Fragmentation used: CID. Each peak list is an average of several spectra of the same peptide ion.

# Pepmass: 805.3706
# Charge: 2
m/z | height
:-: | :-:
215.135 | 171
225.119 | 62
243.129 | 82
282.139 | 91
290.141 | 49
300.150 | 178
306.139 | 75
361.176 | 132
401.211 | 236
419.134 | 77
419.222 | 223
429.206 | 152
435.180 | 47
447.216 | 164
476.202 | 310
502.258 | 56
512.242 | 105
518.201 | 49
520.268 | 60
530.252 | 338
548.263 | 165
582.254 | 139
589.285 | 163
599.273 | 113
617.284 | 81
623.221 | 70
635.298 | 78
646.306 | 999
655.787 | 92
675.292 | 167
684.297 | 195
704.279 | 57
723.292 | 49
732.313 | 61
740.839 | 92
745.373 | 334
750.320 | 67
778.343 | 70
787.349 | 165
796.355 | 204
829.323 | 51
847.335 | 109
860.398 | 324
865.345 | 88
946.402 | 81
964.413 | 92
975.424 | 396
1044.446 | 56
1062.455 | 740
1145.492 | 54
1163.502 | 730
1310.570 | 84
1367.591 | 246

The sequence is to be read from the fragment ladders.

The precursor's neutral mass is 1608.727 Da, given m/z 805.3706 and charge 2+.

y series (read from the C-terminus; start 19.018, water plus a proton):
y2 290.141: +271.123 = a gap consistent with D + R
y3 361.176: +71.035 = A
y4 476.202: +115.026 = D
y5 589.285: +113.083 = L/I
y6 646.306: +57.021 = G
y7 745.373: +99.067 = V
y8 860.398: +115.025 = D
y9 975.424: +115.026 = D
y10 1062.455: +87.031 = S
y11 1163.502: +101.047 = T
y12 1310.570: +147.068 = F
y13 1367.591: +57.021 = G
The last y ion falls 242.14 short of MH+, which corresponds to a gap consistent with E + L/I, or K + N

b series, N-terminal end first, starting from the mass of a proton (1.007):
b2 243.129: +242.122 = a gap consistent with E + L/I, or K + N
b3 300.150: +57.021 = G
b4 447.216: +147.066 = F
b5 548.263: +101.047 = T
b6 635.298: +87.035 = S
b7 750.320: +115.022 = D
b8 865.345: +115.025 = D
b9 964.413: +99.068 = V

Combined: (242.122 Da)GFTSDDVGLDA(271.123 Da). These steps give only the mass of each gap. L = Leu or Ile.

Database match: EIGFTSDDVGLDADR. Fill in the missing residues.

242.122 = EI (calculated 242.127)
271.123 = DR (calculated 271.128)
Peptide mass: 1608.727 Da (calculated).

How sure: 0.99
Explained peaks:
215.135	a2
225.119	b2-H2O
243.129	b2
282.139	b3-H2O
290.141	y2
300.150	b3
306.139	internal GFT
361.176	y3
419.134	internal TSDD
419.222	a4
429.206	b4-H2O
447.216	b4
476.202	y4
520.268	a5
530.252	b5-H2O
548.263	b5
582.254	y11++
589.285	y5
617.284	b6-H2O
635.298	b6
646.306	y6
655.787	y12++
675.292	y13-H2O++
684.297	y13++
732.313	b7-H2O
740.839	y14++
745.373	y7
750.320	b7
796.355	p-H2O++
847.335	b8-H2O
860.398	y8
865.345	b8
946.402	b9-H2O
964.413	b9
975.424	y9
1044.446	y10-H2O
1062.455	y10
1145.492	y11-H2O
1163.502	y11
1310.570	y12
1367.591	y13